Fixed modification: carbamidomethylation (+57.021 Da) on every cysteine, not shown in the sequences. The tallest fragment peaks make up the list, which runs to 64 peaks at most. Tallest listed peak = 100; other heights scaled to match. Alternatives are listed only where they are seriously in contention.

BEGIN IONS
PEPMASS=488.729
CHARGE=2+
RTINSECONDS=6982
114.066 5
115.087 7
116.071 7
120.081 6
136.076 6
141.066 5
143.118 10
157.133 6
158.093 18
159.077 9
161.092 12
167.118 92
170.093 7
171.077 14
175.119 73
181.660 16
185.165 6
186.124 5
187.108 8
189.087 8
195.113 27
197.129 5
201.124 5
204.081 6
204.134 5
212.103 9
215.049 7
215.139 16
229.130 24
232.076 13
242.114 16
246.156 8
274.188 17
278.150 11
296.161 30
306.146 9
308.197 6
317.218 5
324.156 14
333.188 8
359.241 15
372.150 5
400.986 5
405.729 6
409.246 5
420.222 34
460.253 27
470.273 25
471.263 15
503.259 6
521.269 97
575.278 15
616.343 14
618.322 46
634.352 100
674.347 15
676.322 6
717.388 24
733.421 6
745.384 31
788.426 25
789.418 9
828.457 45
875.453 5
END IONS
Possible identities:
1. ACAVDIGDR (confidence 0.99)
Modifications: only the fixed ones
Monoisotopic mass: 975.4444 Da
Bond coverage: 5 of 8
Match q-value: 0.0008
Protein match: Phenylalanine--tRNA ligase beta subunit (pheT, P9WFU1)
Species: Mycobacterium tuberculosis
Order taken from the database: A1-C2, I6-D8
Interpreted peaks: 175.119 y1, 460.253 y4, 575.278 y5, 674.347 y6, 745.384 y7, 232.076 b2, 158.093 y1-NH3, 204.081 a2
Apparently also in the isolation window: TSAVSENLR (2+, m/z 488.76): 189.087 b2, 618.322 y5, 717.388 y6, 788.426 y7, 875.453 y8

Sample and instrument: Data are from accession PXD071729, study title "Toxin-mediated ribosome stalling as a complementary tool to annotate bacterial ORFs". The sample originates from Mycobacterium tuberculosis H37Rv. Cultures induced with anhydrotetracycline 36 h, labelled with azidohomoalanine 12 h; newly synthesized proteins captured on alkyne click-chemistry resin, on-column trypsin digestion; label-free LC-MS/MS on Orbitrap Eclipse. Cleaved with trypsin. Acquisition was done on Orbitrap Eclipse.